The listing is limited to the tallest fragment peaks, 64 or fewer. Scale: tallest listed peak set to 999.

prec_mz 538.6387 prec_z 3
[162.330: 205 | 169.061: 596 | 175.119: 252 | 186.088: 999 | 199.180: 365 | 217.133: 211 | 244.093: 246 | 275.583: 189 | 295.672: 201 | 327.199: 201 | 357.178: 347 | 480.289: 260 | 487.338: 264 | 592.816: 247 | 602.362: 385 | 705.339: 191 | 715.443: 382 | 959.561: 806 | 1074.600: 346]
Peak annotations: 487.338 y4, 602.362 y5 +N(deam), 715.443 y6 +L, 959.561 y8 +PF, 480.289 y8(2+), 1074.600 y9 +D, 186.088 b2 +GQ, 592.816 y10-18(2+), 169.061 b2-17, 244.093 internal QD, 357.178 internal LQD
Call: GQLLQDPFLN(deam)ALRK
Probability: 0.90
Modifications: deamidation on N10
Formula: C73H120N20O21
Calculated mass: 1612.8937 Da
Share of listed intensity explained: 73%
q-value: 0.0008
From protein: RNA-binding protein Hfq (hfq, Q1LLJ6)
Organism: Cupriavidus metallidurans
Order taken from the database: G1-Q2, L3-Q5, P7-F8, A11-K14

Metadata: Material from Cupriavidus metallidurans CH34 was analysed. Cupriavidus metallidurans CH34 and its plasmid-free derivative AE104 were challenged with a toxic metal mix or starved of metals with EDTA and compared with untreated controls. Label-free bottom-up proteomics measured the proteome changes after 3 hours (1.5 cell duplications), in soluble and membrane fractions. Conditions of this sample: medium: Tris-buffered mineral salt medium with sodium gluconate. Digested with trypsin. Instrument: Orbitrap Exploris 480; fragmentation: HCD.